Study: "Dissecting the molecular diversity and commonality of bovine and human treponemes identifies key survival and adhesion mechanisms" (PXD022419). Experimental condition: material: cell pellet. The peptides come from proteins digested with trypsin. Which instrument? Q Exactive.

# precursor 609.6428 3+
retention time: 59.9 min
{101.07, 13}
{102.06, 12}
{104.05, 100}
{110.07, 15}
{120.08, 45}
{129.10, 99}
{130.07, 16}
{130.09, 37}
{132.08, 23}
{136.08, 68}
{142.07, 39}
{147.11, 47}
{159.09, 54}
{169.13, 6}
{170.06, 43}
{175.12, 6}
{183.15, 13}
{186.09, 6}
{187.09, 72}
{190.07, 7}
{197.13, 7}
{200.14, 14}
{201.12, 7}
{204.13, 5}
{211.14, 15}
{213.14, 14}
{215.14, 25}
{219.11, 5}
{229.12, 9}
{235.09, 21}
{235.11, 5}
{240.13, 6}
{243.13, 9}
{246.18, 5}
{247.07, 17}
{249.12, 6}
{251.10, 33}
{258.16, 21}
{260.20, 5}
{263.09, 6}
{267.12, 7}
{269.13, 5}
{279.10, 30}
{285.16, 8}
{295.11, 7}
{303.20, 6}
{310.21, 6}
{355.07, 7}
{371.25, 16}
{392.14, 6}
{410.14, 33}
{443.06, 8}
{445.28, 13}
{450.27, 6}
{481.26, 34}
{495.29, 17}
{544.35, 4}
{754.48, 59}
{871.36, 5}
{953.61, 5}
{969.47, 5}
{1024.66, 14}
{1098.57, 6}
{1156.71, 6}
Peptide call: MMDYMMAAKPIVNAIK
Match probability: 99%
PTMs: none | Calculated monoisotopic mass: 1825.8963 Da | Bonds covered: 8 of 15 | Precursor neutral mass: 1825.907 Da | Residues whose order the peaks leave open: D3-M6, A8-K9, P10-I11, N13-A14
Fragment assignments: imm(M) 104.05, y_1-H2O 129.10, imm(Y) 136.08, y_7 754.48, y_1 147.11, y_1-NH3 130.09, MDY internal 410.14, a_2 235.09, PIVNA internal 495.29, y_10 1024.66, y_4 445.28, VNA internal 285.16, b_2 263.09, PIV internal 310.21, y_2 260.20, y_9 953.61, y_5 544.35